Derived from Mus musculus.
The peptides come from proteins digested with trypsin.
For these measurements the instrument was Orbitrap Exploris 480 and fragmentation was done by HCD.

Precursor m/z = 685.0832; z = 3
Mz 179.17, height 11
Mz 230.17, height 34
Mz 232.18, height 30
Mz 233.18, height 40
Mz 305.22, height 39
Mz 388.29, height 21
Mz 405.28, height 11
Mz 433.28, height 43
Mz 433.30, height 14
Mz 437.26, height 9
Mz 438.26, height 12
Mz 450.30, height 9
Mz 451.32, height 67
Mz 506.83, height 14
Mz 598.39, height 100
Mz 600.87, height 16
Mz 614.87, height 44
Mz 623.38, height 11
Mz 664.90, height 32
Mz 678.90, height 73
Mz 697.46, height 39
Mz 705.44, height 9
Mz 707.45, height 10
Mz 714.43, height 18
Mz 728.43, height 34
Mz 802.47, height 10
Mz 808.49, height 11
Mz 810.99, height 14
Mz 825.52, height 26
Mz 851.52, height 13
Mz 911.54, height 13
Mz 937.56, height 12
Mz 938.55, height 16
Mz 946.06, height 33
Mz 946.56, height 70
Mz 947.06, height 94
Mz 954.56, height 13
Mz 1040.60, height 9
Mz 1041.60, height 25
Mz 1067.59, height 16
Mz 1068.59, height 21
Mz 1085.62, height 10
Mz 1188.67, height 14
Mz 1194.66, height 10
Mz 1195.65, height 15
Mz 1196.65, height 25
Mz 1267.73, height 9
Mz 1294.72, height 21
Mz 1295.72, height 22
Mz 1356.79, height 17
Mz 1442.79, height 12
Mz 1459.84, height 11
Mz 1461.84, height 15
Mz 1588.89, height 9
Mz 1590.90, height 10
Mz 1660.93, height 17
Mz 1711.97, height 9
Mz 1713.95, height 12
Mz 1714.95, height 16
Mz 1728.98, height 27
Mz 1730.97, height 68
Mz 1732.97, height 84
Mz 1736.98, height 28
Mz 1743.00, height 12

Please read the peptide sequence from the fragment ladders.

The neutral mass of the precursor (m/z 685.0832, 3+) is 2052.228 Da.

y series, C-terminal residue first, counted from water plus a proton (19.018):
y1 451.32: +432.30 = K(+304.21)
y2 598.39: +147.07 = F
y3 697.46: +99.07 = V
y4 825.52: +128.06 = Q
y5 954.56: +129.04 = E
y6 1041.60: +87.04 = S
y7 1188.67: +147.07 = F
Interval from the last y ion to the full peptide (MH+): 864.57 = a gap that may be K(+304.21) + Q, after taking off the terminal +304.21 (this step gives no order)

In the b series, reading runs from the N-terminus and begins at a proton (1.007):
b1 433.28: +432.27 = Q with the terminal +304.21
b(n) 1356.79: +923.51 = a gap, left open
Final b -> MH+ less water: 678.43 = a gap, left open

From b 433.28, y 1188.67 and the neutral mass: 432.29 = K(+304.21)

The match is the peptide (+304.21)-QK(+304.21)FSEQVFK(+304.21). Its calculated mass is 2052.219 Da.

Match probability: 99%
Fragment ions: cleaved tag (305.22), a1+ (405.28), b1+ (433.28), b2++ (433.30), y1+ (451.32), b3++ (506.83), y2+ (598.39), b5++ (614.87), b6++ (678.90), y3+ (697.46), b7++ (728.43), y4-NH3+ (808.49), y8++ (810.99), y4+ (825.52), y5+ (954.56), y6+ (1041.60), y7+ (1188.67), b6+ (1356.79)